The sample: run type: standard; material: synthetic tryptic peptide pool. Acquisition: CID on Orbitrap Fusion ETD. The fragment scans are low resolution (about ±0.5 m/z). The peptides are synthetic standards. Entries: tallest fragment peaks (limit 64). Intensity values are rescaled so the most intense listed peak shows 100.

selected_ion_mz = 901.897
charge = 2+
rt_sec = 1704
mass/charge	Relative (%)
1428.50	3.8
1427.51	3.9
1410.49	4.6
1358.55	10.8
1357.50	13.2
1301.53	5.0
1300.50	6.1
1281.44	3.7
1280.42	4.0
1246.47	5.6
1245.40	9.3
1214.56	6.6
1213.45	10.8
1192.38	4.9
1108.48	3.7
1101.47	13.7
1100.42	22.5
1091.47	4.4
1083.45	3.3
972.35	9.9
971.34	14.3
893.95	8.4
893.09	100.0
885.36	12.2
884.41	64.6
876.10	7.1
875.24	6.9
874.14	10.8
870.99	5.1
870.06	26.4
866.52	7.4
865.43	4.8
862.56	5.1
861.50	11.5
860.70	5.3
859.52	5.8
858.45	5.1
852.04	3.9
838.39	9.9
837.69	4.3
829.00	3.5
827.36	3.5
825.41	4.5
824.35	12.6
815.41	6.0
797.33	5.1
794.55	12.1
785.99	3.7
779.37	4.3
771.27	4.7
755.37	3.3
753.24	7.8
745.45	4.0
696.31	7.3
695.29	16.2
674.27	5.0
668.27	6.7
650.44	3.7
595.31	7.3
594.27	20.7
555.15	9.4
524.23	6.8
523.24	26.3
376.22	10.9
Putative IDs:
  QSTEGSLEM[Oxidation]ETAFNSR (99%)
Modified residues: oxidation on M9 | Calculated mass: 1801.7789 Da | Order taken from the database: Q1-S2, T3-E4, N14-R16
Annotated peaks:
893.09	parent-H2O++
523.24	y4
1100.42	y9
594.27	y5
695.29	y6
971.34	y8
1101.47	y9 M+1
1357.50	y12
824.35	y7
794.55	y14++
376.22	y3
1358.55	y12 M+1
1213.45	y10
972.35	y8 M+1
595.31	y5 M+1
696.31	y6 M+1
524.23	y4 M+1
1214.56	y10 M+1
1300.50	y11
1301.53	y11 M+1
1192.38	b11-NH3
1410.49	b13-NH3
825.41	y7 M+1
1091.47	b10-NH3
1280.42	b12
1427.51	b13
1428.50	b13 M+1
1108.48	b10
1281.44	b12 M+1
1083.45	y9-NH3